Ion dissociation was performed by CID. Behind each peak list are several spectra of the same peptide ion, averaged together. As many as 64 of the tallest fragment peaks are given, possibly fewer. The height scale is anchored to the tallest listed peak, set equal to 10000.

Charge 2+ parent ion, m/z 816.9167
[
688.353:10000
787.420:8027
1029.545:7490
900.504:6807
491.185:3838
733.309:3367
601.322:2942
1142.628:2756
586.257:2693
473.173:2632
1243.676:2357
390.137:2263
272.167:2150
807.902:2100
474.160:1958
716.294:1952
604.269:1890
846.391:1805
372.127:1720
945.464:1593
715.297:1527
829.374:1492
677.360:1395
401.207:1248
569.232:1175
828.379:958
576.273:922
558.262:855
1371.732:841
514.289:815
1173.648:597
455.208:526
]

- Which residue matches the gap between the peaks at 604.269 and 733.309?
  The gap comes to 129.040. The residue that fits is glutamate (E), residue mass 129.043.

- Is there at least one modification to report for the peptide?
  Yes (carbamidomethylation on C1).

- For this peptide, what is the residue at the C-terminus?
  It is arginine (R).

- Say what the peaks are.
  272.17 = y(2) +PR, 401.21 = y(3) +E, 514.29 = y(4) +L, 601.32 = y(5) +S, 688.35 = y(6) +S, 787.42 = y(7) +V, 900.50 = y(8) +L, 1029.55 = y(9) +E, 1142.63 = y(10) +L, 1243.68 = y(11) +T, 1371.73 = y(12) +Q, 390.14 = b(3) +C[Carbamidomethyl]TQ, 491.19 = b(4) +T, 604.27 = b(5) +L, 733.31 = b(6) +E, 846.39 = b(7) +L, 945.46 = b(8) +V, 677.36 = y(12)-H2O++, 372.13 = b(3)-H2O, 473.17 = b(4)-H2O, 474.16 = b(4)-NH3, 586.26 = b(5)-H2O, 715.30 = b(6)-H2O, 828.38 = b(7)-H2O, 576.27 = a(5), 807.90 = prec-H2O++

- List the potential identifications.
  #1 C[Carbamidomethyl]TQTLELVSSLEPR - almost certain, 99%

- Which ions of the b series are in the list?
  b3, b4, b5, b6, b7 and b8.

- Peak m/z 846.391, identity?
  The ion b(7) gives the peak at m/z 846.391; it corresponds to the first 7 residues (CTQTLEL), charge 1+.

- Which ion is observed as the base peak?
  At m/z 688.353 the ion is y(6), which denotes the last 6 residues (SSLEPR), charge 1+.